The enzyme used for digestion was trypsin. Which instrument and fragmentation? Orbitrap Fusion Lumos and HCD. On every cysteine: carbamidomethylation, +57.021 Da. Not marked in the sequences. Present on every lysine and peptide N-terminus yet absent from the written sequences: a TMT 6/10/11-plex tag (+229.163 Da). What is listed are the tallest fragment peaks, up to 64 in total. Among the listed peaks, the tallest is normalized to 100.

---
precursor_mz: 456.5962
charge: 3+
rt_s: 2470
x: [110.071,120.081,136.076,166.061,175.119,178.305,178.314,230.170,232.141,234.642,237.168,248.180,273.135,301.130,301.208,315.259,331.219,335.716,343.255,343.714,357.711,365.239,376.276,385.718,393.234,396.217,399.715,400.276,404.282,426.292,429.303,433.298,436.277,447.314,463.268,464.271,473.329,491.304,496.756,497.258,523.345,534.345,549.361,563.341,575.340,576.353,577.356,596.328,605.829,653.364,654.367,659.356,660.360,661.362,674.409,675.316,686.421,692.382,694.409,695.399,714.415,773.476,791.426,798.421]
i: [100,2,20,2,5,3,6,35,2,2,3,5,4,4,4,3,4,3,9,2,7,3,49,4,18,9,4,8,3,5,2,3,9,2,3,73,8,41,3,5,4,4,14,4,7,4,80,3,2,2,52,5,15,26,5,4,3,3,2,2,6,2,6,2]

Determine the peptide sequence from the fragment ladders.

Precursor m/z = 456.5962, charge = 3+, neutral mass = 1366.767 Da.

y ions read from the C-terminal end; the starting point is water plus a proton (19.018):
y1 376.276: +357.258 = K(+229.16)
y2 491.304: +115.028 = D
y3 654.367: +163.063 = Y
y4 791.426: +137.059 = H
From the final y ion to the full peptide (MH+): 576.35 = a gap, not read here

Reading from the N-terminal end, the b series starts at a proton (1.007):
b1 393.234: +392.227 = Y with the terminal +229.16
b2 464.271: +71.037 = A
b3 577.356: +113.085 = L/I
b4 714.415: +137.059 = H
Between the last b ion and the whole peptide (MH+ - H2O): 635.35 = a gap, not read here

With a calculated mass of 1366.765 Da, YAIHYDK is the matched peptide. Note that the steps do not separate L from I.

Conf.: almost certain
Annotated peaks:
- 110.071: Imm-H
- 136.076: Imm-Y
- 230.170: whole tag
- 273.135: int HY-CO
- 301.130: int HY
- 357.711: b4 2+
- 365.239: a1
- 376.276: y1
- 393.234: b1
- 396.217: y4 2+
- 436.277: a2
- 464.271: b2
- 491.304: y2
- 496.756: b6 2+
- 549.361: a3
- 577.356: b3
- 654.367: y3
- 686.421: a4
- 714.415: b4
- 791.426: y4